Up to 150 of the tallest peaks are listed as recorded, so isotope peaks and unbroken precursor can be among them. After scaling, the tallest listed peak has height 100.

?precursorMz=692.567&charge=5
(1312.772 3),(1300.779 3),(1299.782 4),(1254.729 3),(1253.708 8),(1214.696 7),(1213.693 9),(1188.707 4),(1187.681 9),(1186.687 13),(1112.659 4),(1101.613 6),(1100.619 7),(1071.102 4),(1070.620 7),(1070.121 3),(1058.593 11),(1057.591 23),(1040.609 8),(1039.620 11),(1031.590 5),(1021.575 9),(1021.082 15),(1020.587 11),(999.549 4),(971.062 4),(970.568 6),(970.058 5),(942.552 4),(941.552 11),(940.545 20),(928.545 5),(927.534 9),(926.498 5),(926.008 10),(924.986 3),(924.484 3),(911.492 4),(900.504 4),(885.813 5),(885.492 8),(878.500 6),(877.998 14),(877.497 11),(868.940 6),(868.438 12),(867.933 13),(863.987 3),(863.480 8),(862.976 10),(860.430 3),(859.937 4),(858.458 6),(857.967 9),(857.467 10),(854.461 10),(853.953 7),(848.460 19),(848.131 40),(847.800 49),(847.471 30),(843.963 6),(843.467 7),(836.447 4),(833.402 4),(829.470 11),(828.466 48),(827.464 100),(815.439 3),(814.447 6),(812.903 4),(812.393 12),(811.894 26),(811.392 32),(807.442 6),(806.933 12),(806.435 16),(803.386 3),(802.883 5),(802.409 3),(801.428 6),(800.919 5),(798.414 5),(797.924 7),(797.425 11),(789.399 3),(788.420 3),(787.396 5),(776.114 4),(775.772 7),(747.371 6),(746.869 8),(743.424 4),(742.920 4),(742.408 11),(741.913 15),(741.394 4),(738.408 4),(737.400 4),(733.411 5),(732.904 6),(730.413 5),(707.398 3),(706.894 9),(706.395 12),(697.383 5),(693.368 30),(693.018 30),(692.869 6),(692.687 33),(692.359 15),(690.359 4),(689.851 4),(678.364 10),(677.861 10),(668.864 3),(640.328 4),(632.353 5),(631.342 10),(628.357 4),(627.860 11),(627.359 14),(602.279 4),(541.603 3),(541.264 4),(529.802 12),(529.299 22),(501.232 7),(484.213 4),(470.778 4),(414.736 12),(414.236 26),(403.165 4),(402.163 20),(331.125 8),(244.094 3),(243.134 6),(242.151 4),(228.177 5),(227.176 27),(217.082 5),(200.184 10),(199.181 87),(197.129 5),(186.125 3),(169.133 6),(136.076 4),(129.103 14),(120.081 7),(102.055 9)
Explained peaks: 811.392 -> b14 2+, 811.894 -> b14 2+ isotope, 1057.591 -> y10, 529.299 -> y10 2+, 806.435 -> y16 2+, 741.913 -> y15 2+, 627.359 -> y12 2+, 129.103 -> y1-H2O, 867.933 -> b15 2+, 868.438 -> b15 2+ isotope, 806.933 -> y16 2+ isotope, 706.395 -> y14 2+, 812.393 -> b14 2+ 2nd isotope, 529.802 -> y10 2+ isotope, 1058.593 -> y10 isotope, 742.408 -> y15 2+ isotope, 797.425 -> y16-H2O 2+, 627.860 -> y12 2+ isotope, 862.976 -> y17 2+, 854.461 -> y17-NH3 2+, 102.055 -> immonium E, 706.894 -> y14 2+ isotope, 863.480 -> y17 2+ isotope, 1253.708 -> y12, 746.869 -> b13 2+, 797.924 -> y16-H2O 2+ isotope, 120.081 -> immonium F, 868.940 -> b15 2+ 2nd isotope, 807.442 -> y16 2+ 2nd isotope, 747.371 -> b13 2+ isotope, 732.904 -> y15-H2O 2+, 802.883 -> b14-NH3 2+, 697.383 -> y14-H2O 2+, 733.411 -> y15-H2O 2+ isotope, 628.357 -> y12 2+ 2nd isotope, 640.328 -> internal PGEKEV, 541.264 -> b14 3+, 690.359 -> b12 2+ isotope, 689.851 -> b12 2+, 707.398 -> y14 2+ 2nd isotope, 863.987 -> y17 2+ 2nd isotope, 541.603 -> b14 3+ isotope, 803.386 -> b14-NH3 2+ isotope
Shortlist:
1) MMKAEELNKGFVNEIIEAGTPVPGEKEVASLK [strong, 90%]
Mods: none; Elemental formula: C152H252N38O49S2; Calculated mass: 3457.7837 Da; Explained intensity: 27%; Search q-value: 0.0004; Organism: Methanococcus maripaludis
Probable second peptide in the scan: LISENAVTGKPGDGKIFVIPVEDVIR/4 at m/z 692.39, with 227.176 -> b2, 631.342 -> y5, 730.413 -> y6, 827.464 -> y7, 940.545 -> y8, 1039.620 -> y9, 1186.687 -> y10

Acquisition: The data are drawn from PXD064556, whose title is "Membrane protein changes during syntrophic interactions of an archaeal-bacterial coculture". The study covers Nitratidesulfovibrio vulgaris str. Hildenborough and Methanococcus maripaludis S2. Experimental condition: treatment: monoculture; material: whole cells; medium: CCMA medium, anaerobic, 37 °C; time: stationary phase. Protease for the digest: trypsin. Instrument = Orbitrap Exploris 480; fragmentation = HCD.